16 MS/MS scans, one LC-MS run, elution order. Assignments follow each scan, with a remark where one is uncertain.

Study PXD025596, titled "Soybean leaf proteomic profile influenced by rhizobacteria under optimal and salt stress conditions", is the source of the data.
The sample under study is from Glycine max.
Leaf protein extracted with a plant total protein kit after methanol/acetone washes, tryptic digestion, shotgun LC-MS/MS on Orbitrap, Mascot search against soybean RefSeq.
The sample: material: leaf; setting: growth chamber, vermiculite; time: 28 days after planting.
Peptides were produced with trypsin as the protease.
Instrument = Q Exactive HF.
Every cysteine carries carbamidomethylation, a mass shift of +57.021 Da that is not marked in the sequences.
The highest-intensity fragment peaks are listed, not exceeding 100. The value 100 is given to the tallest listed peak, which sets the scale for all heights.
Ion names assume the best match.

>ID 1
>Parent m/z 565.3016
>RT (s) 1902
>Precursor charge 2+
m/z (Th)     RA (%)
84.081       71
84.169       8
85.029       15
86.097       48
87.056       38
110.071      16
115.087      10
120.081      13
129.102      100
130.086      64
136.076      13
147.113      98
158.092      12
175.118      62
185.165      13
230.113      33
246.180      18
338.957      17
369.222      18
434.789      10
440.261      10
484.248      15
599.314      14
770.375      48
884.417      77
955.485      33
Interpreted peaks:
84.081  imm(K-NH3)
86.097  imm(L/I)
87.056  imm(N)
129.102  y1-H2O
130.086  y1-NH3
147.113  y1
185.165  a2
246.180  y2
599.314  b5
770.375  b7
884.417  b8
ID: VIRDDNGNVK [probable, 90%]
Chemical formula: C46H80N16O17
Explained intensity: 67%

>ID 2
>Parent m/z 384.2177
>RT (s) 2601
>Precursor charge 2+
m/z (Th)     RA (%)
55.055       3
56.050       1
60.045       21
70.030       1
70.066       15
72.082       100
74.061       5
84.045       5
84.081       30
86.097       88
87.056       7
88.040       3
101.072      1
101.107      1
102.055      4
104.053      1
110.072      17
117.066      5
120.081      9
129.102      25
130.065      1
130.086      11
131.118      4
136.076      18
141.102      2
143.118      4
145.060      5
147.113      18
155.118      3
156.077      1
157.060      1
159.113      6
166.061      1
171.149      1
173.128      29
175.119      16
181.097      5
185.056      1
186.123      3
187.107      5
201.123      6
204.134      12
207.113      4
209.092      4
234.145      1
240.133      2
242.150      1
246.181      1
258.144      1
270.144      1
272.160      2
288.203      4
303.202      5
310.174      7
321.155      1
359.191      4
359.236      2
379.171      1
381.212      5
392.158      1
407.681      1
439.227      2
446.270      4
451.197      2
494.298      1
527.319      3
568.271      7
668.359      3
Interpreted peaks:
60.045  imm(S)
72.082  imm(V)
84.081  imm(K-NH3)
86.097  imm(L/I)
101.107  imm(K)
129.102  y1-H2O
130.086  y1-NH3
136.076  imm(Y)
147.113  y1
159.113  a2
173.128  internal SI-CO
187.107  b2
201.123  internal SI
272.160  internal SIA
310.174  y2
359.191  internal SSIA
381.212  y3
494.298  y4
668.359  y6
ID: VSSIAYK [confident, 99%]
Chemical formula: C35H58N8O11
Explained intensity: 67%

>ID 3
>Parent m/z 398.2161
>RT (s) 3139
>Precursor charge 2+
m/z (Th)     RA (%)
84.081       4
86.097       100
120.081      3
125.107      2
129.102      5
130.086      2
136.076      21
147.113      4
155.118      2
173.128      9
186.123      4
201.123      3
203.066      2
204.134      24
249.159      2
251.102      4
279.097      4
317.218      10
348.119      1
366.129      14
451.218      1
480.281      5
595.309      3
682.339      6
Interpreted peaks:
84.081  imm(K-NH3)
86.097  imm(L/I)
129.102  y1-H2O
130.086  y1-NH3
136.076  imm(Y)
147.113  y1
173.128  a2
186.123  y2-H2O
201.123  b2
203.066  internal SD
204.134  y2
251.102  internal DY-CO
279.097  internal DY
317.218  y3
348.119  internal SDY-H2O
366.129  internal SDY
480.281  y4
595.309  y5
682.339  y6
ID: LSDYIGK [confident, 99%]
Chemical formula: C36H58N8O12
Explained intensity: 96%

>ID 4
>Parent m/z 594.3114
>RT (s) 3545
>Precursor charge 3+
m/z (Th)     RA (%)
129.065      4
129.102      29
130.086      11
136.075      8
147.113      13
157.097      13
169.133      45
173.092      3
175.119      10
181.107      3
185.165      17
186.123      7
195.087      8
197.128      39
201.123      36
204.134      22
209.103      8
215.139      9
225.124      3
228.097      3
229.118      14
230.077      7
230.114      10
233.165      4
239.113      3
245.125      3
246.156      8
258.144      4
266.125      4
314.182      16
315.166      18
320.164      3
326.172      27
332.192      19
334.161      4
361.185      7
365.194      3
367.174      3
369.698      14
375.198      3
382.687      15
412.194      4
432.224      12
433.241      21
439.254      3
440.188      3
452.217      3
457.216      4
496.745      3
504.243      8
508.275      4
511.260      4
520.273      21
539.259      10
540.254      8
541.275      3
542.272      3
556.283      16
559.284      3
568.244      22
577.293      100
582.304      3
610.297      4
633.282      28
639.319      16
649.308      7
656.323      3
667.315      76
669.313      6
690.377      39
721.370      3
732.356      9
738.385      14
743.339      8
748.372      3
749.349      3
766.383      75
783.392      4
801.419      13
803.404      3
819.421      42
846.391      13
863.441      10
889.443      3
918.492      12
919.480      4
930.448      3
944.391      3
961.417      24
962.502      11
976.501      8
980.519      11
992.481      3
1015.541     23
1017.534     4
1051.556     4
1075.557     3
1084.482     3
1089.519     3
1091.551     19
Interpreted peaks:
129.102  a2
130.086  y1-NH3
147.113  y1
157.097  b2
169.133  internal VP-CO
186.123  a3
197.128  internal VP
201.123  internal VE-CO
204.134  y2
229.118  internal VE
230.114  internal TQ
239.113  internal TH
258.144  internal IGS
266.125  internal HQ
314.182  y3-H2O
315.166  y3-NH3
326.172  internal PVE
332.192  y3
334.161  b7 2+
365.194  internal HQV
367.174  internal THQ
432.224  b9 2+
433.241  y4
439.254  internal PVEI
508.275  y10 2+
511.260  a6
520.273  y5
539.259  b6
559.284  y6-H2O
577.293  y6
639.319  a7
649.308  b7-H2O
667.315  b7
690.377  y7
738.385  a8
748.372  b8-H2O
766.383  b8
801.419  y8-H2O
819.421  y8
863.441  b9
918.492  y9
962.502  b10
1015.541  y10
1091.551  b11
ID: VGGSTHQVPVEIGSTQGK [confident, 99%]
Chemical formula: C75H125N23O27
Explained intensity: 70%

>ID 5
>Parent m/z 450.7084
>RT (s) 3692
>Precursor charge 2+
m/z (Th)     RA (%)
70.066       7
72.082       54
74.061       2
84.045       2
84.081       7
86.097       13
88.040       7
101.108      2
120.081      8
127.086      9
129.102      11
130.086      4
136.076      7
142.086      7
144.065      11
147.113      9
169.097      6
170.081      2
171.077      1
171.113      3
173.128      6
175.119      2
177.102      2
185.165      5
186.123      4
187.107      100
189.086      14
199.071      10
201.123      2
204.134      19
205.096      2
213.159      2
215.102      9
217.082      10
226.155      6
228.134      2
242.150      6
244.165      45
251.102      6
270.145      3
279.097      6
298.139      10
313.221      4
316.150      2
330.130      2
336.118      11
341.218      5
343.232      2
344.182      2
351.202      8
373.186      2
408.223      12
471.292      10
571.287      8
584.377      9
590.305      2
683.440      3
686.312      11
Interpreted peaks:
72.082  imm(V)
84.081  imm(K-NH3)
88.040  a1
101.108  imm(K)
120.081  imm(F)
129.102  y1-H2O
130.086  y1-NH3
136.076  imm(Y)
147.113  y1
177.102  internal GF-CO
186.123  y2-H2O
187.107  a2
204.134  y2
205.096  internal GF
215.102  b2
251.102  internal DY-CO
279.097  internal DY
330.130  b3
336.118  internal DYG
351.202  y3
408.223  y4
571.287  y5
686.312  y6
ID: DVDYGFGK [confident, 99%]
Chemical formula: C41H57N9O14
Explained intensity: 58%
Likely also present: DTVIGAVPK/2 at m/z 450.26, with b2 217.082, y2 244.165, b3 316.150, y3 343.232, y5 471.292, y6 584.377, y7 683.440

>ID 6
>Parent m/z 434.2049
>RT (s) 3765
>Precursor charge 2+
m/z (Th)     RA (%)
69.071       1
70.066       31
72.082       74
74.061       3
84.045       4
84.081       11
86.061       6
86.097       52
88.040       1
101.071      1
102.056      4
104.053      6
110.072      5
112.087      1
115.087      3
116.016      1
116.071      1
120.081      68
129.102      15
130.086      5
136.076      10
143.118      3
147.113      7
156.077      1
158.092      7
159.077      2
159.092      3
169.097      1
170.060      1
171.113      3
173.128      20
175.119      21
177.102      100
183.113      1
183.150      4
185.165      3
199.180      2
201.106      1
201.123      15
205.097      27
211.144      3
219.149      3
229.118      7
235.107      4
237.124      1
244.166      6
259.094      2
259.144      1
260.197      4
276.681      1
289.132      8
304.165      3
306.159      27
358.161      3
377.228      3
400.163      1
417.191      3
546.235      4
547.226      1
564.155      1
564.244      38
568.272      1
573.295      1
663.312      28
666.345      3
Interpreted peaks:
72.082  imm(V)
84.045  imm(E-H2O)
102.056  imm(E)
104.053  imm(M)
112.087  imm(R-NH3)
120.081  imm(F)
158.092  y1-NH3
175.119  y1
177.102  a2
201.123  internal VE-CO
205.097  b2
229.118  internal VE
259.094  internal EE
289.132  y2-NH3
304.165  b3
306.159  y2
358.161  internal VEE
417.191  y3-H2O
546.235  y4-H2O
564.244  y4
663.312  y5
ID: GFVEEMR [probable, 85%]
Chemical formula: C37H58N10O12S
Explained intensity: 65%

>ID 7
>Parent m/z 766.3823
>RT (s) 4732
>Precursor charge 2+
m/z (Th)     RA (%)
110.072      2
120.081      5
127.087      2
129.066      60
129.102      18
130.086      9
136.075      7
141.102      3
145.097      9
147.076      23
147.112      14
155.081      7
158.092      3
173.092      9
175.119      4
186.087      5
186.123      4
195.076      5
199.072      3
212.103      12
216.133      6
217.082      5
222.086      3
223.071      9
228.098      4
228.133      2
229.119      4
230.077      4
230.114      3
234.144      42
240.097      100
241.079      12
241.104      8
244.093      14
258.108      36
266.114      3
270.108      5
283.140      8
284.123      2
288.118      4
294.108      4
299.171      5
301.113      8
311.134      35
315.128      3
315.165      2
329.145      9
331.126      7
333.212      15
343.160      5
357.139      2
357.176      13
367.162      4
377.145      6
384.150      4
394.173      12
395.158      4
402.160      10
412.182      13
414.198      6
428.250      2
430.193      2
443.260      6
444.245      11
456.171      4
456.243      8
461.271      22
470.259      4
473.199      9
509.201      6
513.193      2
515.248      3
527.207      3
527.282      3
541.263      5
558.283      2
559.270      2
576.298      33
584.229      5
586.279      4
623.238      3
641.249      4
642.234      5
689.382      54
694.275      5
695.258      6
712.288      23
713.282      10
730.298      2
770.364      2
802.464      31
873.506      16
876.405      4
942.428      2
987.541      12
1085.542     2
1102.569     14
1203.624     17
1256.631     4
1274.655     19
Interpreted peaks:
129.102  y1-H2O
130.086  y1-NH3
145.097  internal AT-CO
147.112  y1
155.081  internal AT-H2O
158.092  internal NA-CO
173.092  internal AT
186.087  internal NA
199.072  internal TD-H2O
216.133  y2-H2O
217.082  internal TD
228.133  internal QV
229.119  internal LD
230.077  internal DN
230.114  a2
234.144  y2
240.097  b2-H2O
241.079  b2-NH3
241.104  b2-H2O isotope
244.093  internal DQ
258.108  b2
270.108  internal ATD-H2O
288.118  internal ATD
299.171  internal NAI
301.113  internal DNA
311.134  b3-H2O
315.165  internal QVS
329.145  b3
331.126  internal TDN
333.212  y3
343.160  internal DQV
357.176  internal LDQ
402.160  internal ATDN
412.182  b4-H2O
414.198  internal DNAI
428.250  y8-H2O 2+
430.193  b4
443.260  y4-H2O
444.245  y4-NH3
456.243  internal LDQV
461.271  y4
470.259  internal ILDQ
527.207  b5-H2O
558.283  y5-H2O
559.270  y5-NH3
576.298  y5
641.249  b6-H2O
642.234  b6-NH3
689.382  y6
712.288  b7-H2O
730.298  b7
802.464  y7
873.506  y8
987.541  y9
1085.542  y10-NH3
1102.569  y10
1203.624  y11
1274.655  y12
ID: EQATDNAILDQVSK [confident, 99%]
Chemical formula: C63H106N18O26
Explained intensity: 73%
Protein match: peptidylprolyl isomerase (LOC100812597, I1M6M4)

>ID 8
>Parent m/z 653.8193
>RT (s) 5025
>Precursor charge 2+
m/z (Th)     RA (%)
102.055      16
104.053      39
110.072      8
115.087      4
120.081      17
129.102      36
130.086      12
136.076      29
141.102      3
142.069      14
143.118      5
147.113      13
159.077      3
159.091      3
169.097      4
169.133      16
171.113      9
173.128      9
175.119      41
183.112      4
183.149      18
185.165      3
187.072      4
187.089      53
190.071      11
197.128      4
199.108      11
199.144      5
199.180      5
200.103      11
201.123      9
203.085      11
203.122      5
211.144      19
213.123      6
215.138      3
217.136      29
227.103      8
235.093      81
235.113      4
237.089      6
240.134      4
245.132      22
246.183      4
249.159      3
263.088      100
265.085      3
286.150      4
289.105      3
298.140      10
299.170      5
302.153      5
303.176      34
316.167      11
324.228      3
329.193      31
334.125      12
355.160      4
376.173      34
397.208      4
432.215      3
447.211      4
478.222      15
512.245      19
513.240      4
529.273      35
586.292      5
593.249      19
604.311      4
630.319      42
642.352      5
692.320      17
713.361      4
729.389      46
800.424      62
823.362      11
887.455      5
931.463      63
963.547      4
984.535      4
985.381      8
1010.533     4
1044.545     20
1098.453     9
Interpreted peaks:
102.055  imm(E)
104.053  imm(M)
143.118  internal AV-CO
171.113  internal AV
173.128  internal VT-CO
175.119  y1
183.112  internal VT-H2O
199.108  internal TP
201.123  internal VT
203.085  internal MA
217.136  internal MI-CO
227.103  internal PE
235.093  a2
245.132  internal MI
263.088  b2
286.150  y2-NH3
302.153  internal MAV
303.176  y2
316.167  internal IMA
355.160  internal PEQ
376.173  b3
432.215  y3
447.211  internal MIMA
512.245  y4-NH3
529.273  y4
630.319  y5
729.389  y6
800.424  y7
931.463  y8
1044.545  y9
ID: MMIMAVTPEQR [confident, 99%]
Chemical formula: C54H95N15O16S3
Explained intensity: 60%

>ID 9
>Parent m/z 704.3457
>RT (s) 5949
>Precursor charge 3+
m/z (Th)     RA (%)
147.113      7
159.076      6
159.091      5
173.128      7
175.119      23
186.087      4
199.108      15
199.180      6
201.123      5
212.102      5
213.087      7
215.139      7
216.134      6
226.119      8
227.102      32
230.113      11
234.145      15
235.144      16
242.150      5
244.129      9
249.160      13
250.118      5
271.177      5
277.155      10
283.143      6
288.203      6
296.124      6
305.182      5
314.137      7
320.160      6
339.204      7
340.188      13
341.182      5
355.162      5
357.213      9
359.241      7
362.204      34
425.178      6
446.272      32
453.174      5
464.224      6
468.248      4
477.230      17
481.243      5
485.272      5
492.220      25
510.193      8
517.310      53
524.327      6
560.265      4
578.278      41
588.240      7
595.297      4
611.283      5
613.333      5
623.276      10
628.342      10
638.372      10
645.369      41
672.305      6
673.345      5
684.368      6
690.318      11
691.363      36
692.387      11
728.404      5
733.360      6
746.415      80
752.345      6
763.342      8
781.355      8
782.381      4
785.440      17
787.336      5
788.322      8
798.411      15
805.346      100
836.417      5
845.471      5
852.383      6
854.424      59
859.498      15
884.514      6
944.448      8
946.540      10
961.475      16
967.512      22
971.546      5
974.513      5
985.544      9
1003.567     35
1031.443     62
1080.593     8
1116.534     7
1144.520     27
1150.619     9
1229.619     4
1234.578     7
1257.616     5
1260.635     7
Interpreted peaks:
147.113  y1
216.134  y2-H2O
230.113  y5-H2O 2+
234.145  y2
296.124  internal PTD-H2O
305.182  y3
314.137  internal PTD
340.188  internal PEL
362.204  y4
464.224  a4
477.230  y5
492.220  b4
560.265  y6-H2O
578.278  y6
672.305  b6-H2O
673.345  y7-H2O
690.318  b6
691.363  y7
787.336  b7-H2O
788.322  b7-NH3
805.346  b7
836.417  y8-H2O
854.424  y8
967.512  y9
1031.443  b9
1080.593  y10
1116.534  a10
1144.520  b10
1229.619  a11
1257.616  b11
ID: RDGYPTDPELIYLTDGASK [confident, 99%]
Chemical formula: C93H143N23O33
Explained intensity: 42%
Likely also present: DKIQQANYFGSLTQASAIR/3 at m/z 704.37, with y1 175.119, b2 244.129, y2 288.203, b3 357.213, y3 359.241, y4 446.272, b4 485.272, y5 517.310, b5 613.333, y6 645.369, b6 684.368, y7 746.415, b7 798.411, y8 859.498, b8 961.475, y11 1150.619

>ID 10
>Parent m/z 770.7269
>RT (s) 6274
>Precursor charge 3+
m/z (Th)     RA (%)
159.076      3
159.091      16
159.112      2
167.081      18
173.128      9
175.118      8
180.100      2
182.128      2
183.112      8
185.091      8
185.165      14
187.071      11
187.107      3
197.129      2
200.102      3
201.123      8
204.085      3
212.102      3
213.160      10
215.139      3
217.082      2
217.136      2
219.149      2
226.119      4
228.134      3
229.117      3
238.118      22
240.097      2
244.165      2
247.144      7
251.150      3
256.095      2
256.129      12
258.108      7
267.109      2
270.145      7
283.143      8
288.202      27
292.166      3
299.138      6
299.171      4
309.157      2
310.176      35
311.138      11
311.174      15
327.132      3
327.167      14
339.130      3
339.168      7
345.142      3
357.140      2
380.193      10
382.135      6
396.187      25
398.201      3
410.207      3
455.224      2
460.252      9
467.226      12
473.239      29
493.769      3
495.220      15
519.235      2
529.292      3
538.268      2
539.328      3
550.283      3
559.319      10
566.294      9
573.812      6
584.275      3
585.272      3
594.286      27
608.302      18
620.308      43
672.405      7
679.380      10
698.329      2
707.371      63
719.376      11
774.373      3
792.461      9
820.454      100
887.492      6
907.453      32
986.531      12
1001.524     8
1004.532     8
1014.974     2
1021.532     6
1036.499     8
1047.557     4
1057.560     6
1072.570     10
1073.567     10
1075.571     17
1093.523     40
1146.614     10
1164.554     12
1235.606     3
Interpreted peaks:
159.076  internal SA
167.081  internal PS-H2O
173.128  internal TV-CO
183.112  internal TV-H2O
185.091  internal PS
185.165  a2
187.071  internal GE
200.102  internal AAG
201.123  internal TV
213.160  b2
217.082  internal ES
219.149  internal VF-CO
229.117  internal ID
238.118  internal PSA-H2O
240.097  internal AGE-H2O
247.144  internal VF
251.150  internal HL
256.129  internal PSA
258.108  internal AGE
267.109  internal EH
283.143  internal FY-CO
292.166  y2-H2O
299.138  internal YY-CO
310.176  y2
311.138  internal FY
327.132  internal YY
327.167  internal PSAA
345.142  internal AGES
380.193  internal EHL
382.135  internal DEH
398.201  internal PSAAA
410.207  internal VFY
455.224  internal PSAAAG
473.239  y3
493.769  b9-H2O 2+
495.220  internal IDEH
529.292  b10-H2O 2+
566.294  a5
573.812  b11 2+
594.286  b5
620.308  y4
679.380  a6
707.371  b6
719.376  y5
792.461  a7
820.454  b7
907.453  y7
986.531  b9-H2O
1004.532  b9
1036.499  y8
1057.560  b10-H2O
1075.571  b10
1093.523  y9
1146.614  b11
1164.554  y10
ID: VIDEHLIPSAAAGESTVFYYK [confident, 99%]
Chemical formula: C107H160N24O33
Explained intensity: 73%

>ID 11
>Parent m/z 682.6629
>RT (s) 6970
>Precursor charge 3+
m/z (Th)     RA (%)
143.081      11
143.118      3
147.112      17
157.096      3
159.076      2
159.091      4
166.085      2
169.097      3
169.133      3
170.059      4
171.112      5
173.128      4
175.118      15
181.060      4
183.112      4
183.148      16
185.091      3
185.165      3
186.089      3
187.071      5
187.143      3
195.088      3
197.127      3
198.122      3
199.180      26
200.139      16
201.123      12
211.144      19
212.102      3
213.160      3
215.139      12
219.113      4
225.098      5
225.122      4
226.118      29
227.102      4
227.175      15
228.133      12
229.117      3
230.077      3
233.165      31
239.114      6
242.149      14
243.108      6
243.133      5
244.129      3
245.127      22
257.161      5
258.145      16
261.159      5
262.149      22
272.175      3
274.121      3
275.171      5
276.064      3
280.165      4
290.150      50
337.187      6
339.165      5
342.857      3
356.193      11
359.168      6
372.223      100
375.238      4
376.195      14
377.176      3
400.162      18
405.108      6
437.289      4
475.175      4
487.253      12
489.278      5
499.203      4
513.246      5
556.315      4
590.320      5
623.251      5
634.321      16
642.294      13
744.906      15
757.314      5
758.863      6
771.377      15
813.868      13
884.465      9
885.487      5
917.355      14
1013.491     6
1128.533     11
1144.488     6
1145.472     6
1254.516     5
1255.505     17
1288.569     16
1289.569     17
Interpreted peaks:
143.081  b2
147.112  y1
244.129  y4 2+
257.161  y2-H2O
258.145  y2-NH3
275.171  y2
290.150  b3
356.193  internal LQN
372.223  y3
400.162  internal HFD
405.108  internal CDE
487.253  y4
513.246  internal LHFD
634.321  y5
771.377  y6
813.868  y13-NH3 2+
884.465  y7
1013.491  y8
1128.533  y9
1144.488  b10-H2O
1145.472  b10-NH3
1288.569  y10
1289.569  y10 isotope
ID: AAFLQNLCDELHFDPQK [confident, 99%]
Chemical formula: C91H136N24O28S
Explained intensity: 41%

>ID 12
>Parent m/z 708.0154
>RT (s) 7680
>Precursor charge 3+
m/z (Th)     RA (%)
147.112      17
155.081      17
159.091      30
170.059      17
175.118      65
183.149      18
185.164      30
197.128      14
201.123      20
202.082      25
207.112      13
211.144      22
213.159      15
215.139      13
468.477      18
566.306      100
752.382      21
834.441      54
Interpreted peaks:
159.091  imm(W)
175.118  y1
185.164  internal VL-CO
213.159  internal VL
566.306  y4
752.382  y5
834.441  b7
ID: NIHVLQEMYNQWPFFR [probable, 90%]
Chemical formula: C100H140N26O24S
Explained intensity: 62%

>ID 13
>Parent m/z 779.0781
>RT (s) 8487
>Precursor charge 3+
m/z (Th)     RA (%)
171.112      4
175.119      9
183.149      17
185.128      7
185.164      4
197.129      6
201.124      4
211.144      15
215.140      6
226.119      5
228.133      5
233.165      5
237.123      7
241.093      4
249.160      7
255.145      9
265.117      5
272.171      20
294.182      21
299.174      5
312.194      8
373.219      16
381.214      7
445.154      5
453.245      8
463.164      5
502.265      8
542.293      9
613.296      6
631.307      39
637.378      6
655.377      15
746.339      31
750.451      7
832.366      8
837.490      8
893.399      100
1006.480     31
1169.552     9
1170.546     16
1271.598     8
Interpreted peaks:
171.112  internal IG
175.119  y1
183.149  internal PL-CO
185.128  b2
197.129  internal LT-H2O
201.124  internal IS
211.144  internal PL
215.140  internal LT
228.133  internal IGG
237.123  internal TY-CO
255.145  y2-NH3
265.117  internal TY
272.171  y2
294.182  internal PLT-H2O
299.174  b4
312.194  internal PLT
373.219  y3
502.265  y4
542.293  b7
613.296  y5-H2O
631.307  y5
637.378  b8-H2O
655.377  b8
746.339  y6
750.451  b9-H2O
837.490  b10-H2O
893.399  y7
1006.480  y8
1169.552  y9
ID: AIGGSGVLISPLTYIFDEETPR [confident, 99%]
Chemical formula: C106H167N25O34
Explained intensity: 84%

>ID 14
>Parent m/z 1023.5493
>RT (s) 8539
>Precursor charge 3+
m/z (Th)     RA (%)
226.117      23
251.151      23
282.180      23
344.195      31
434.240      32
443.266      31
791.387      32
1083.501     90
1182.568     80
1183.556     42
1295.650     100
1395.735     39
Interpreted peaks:
251.151  internal IH
282.180  internal PIA
344.195  internal PVF
434.240  y3
443.266  b4
791.387  y6
1083.501  y8
1182.568  y9
1295.650  y10
ID: VPVFIHNEKPIAESLVIVEYIDETWK [possible, 60%]

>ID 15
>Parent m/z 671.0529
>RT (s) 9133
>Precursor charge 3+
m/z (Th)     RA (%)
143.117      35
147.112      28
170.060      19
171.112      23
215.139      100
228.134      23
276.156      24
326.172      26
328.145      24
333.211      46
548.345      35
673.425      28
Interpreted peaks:
143.117  a2
147.112  y1
171.112  b2
215.139  y4-NH3 2+
228.134  b3
333.211  y3
673.425  y6
ID: AVGLSQEAVQELLQVLSVK [probable, 90%]
Chemical formula: C89H155N23O29
Explained intensity: 69%
Protein match: histidine--tRNA ligase (LOC100793186, I1JPP8)

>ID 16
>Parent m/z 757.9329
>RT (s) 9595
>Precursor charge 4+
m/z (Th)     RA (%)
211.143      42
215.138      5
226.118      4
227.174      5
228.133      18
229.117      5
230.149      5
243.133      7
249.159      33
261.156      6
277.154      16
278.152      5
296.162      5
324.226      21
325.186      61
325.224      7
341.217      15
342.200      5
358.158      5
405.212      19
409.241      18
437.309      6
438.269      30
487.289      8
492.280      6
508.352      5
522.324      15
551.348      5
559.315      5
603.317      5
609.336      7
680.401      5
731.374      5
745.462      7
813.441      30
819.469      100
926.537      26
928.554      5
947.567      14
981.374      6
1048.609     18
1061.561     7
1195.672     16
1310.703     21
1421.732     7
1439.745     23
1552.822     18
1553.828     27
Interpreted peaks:
211.143  internal PI
215.138  internal LE-CO
226.118  internal QP
227.174  internal IL
228.133  internal IN
230.149  internal TK
243.133  internal LE
249.159  a2
277.154  b2
296.162  y5-H2O 2+
324.226  internal PIL
325.186  internal PIN
341.217  internal INI
358.158  internal LED
405.212  b3
409.241  internal PTPI
437.309  internal PILL
438.269  internal LPIN
522.324  internal PTPIL
603.317  b5
609.336  y5
813.441  b7
819.469  y7
926.537  b8
947.567  y8
1048.609  y9
1195.672  y10
1310.703  y11
1421.732  y12-H2O
1439.745  y12
1552.822  y13
1553.828  y13 isotope
ID: YIQPTPILLPINILEDFTKPLSLSFR [confident, 99%]
Chemical formula: C145H230N32O38
Explained intensity: 88%
Protein match: ATP synthase subunit a, chloroplastic (atpI, Q2PMT1)